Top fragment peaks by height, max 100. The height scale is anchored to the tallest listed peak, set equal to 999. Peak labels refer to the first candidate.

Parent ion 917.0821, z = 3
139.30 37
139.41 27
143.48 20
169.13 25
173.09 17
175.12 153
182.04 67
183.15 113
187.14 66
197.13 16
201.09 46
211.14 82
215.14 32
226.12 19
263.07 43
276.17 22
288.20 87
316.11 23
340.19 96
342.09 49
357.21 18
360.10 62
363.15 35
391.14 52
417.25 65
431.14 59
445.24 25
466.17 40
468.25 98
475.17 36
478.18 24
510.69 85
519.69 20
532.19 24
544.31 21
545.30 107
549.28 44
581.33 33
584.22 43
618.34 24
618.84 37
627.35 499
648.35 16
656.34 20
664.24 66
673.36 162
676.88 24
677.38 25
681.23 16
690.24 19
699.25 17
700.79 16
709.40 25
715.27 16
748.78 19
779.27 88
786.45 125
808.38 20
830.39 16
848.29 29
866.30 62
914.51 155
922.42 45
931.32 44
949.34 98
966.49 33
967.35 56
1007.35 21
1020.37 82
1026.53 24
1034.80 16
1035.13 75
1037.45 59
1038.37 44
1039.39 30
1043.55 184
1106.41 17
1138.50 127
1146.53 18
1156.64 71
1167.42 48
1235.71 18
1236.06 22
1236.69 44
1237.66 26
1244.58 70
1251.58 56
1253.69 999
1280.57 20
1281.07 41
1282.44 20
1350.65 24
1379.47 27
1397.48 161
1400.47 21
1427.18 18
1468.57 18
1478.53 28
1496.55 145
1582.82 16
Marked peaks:
175.12	y1 +R
288.20	y2 +I
417.25	y3 +E
545.30	y4 +Q
673.36	y5 +Q
786.45	y6 +I
914.51	y7 +Q
1043.55	y8 +E
1156.64	y9 +L
1253.69	y10 +P
627.35	y10^2
676.88	y11^2 +V
1582.82	y13 +DD
391.14	b2 +(cam)-M(ox)W
478.18	b3 +S
664.24	b5 +GE
779.27	b6 +D
866.30	b7 +S
967.35	b8 +T
1167.42	b10 +AE
1397.48	b12 +DD
1496.55	b13 +V
656.34	y5-NH3
1026.53	y8-NH3
618.34	y10-H2O^2
618.84	y10-NH3^2
715.27	b6-CH4SO
848.29	b7-H2O
949.34	b8-H2O
1020.37	b9-H2O
1379.47	b12-H2O
1478.53	b13-H2O
363.15	a2
169.13	int(VP-CO)
173.09	int(TA)
183.15	int(PL-CO)
197.13	int(VP)
201.09	int(AE)
211.14	int(PL)
316.11	int(AED)
340.19	int(PLE)
342.09	int(EDD-H2O)
360.10	int(EDD)
431.14	int(AEDD)
468.25	int(PLEQ)
581.33	int(PLEQI)
677.38	y11^2 M+1
Proposed sequence: (cam)-M(ox)WSGEDSTAEDDVPLEQIQQEIR, 25% or M(ox)WSGE(cam)DSTAEDDVPLEQIQQEIR, 10% or (cam)-MW(ox)SGEDSTAEDDVPLEQIQQEIR, 10%
Localization is not certain.
Precursor neutral mass: 2748.224 Da

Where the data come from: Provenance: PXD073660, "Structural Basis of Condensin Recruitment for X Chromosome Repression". Sampled organism(s): Caenorhabditis elegans. The sample: treatment: BS3 cross-linking; dose: 0.5 mM BS3; extract: in-gel trypsin digest of cross-linked bands. The protein sample was treated with trypsin for digestion. Data acquired on Orbitrap Ascend.